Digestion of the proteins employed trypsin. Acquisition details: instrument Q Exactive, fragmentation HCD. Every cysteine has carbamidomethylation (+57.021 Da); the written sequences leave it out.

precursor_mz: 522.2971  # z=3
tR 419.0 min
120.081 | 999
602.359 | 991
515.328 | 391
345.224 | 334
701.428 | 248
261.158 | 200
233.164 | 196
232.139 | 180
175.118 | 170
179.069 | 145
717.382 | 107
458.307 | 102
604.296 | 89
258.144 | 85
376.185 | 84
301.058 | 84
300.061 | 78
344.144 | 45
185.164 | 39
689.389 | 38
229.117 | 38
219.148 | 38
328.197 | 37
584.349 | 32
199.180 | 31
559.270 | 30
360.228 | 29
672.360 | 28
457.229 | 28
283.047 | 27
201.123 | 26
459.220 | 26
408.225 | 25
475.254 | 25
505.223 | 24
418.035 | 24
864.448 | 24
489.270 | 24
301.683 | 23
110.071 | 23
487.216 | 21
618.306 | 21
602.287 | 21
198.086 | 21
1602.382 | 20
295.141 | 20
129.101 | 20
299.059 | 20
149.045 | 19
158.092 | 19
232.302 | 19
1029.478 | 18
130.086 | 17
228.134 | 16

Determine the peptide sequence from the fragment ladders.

For precursor m/z 522.2971 and charge 3+: neutral mass 1563.869 Da.

y series, C-terminal residue first, counted from water plus a proton (19.018):
y1 175.118: +156.100 = R
y2 232.139: +57.021 = G
y3 345.224: +113.085 = L/I
y4 458.307: +113.083 = L/I
y5 515.328: +57.021 = G
y6 602.359: +87.031 = S
y7 701.428: +99.069 = V
Mass difference, last y ion to MH+: 863.45 = an unassigned stretch

The b series goes from the N-terminus, and its starting value is a proton (1.007):
b2 261.158: +260.151 = a gap, perhaps F + L/I
b3 360.228: +99.070 = V
b4 489.270: +129.042 = E
b5 604.296: +115.026 = D
b6 717.382: +113.086 = L/I
b7 864.448: +147.066 = F

Partial sequence: {260.151}VEDLFVSGLLGR. Any L could be I.

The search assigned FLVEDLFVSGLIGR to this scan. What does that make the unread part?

- FL: calculated 260.152, observed 260.151
The peptide's calculated mass is 1563.866 Da.

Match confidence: confident, 99%
Peak labels: y1+ 175.118, y2+ 232.139, y3+ 345.224, y4+ 458.307, y5+ 515.328, y6+ 602.359, y6++ 301.683, y7+ 701.428, b2+ 261.158, b3+ 360.228, b4+ 489.270, b5+ 604.296, b6+ 717.382, b7+ 864.448, y1-NH3+ 158.092, y3-NH3+ 328.197, y6-H2O+ 584.349, a2+ 233.164, a6+ 689.389, internal VE-CO 201.123, internal VE 229.117, internal SGL 258.144, internal VED 344.144, internal DLF 376.185, internal LVED 457.229, internal DLFV 475.254, immonium F 120.081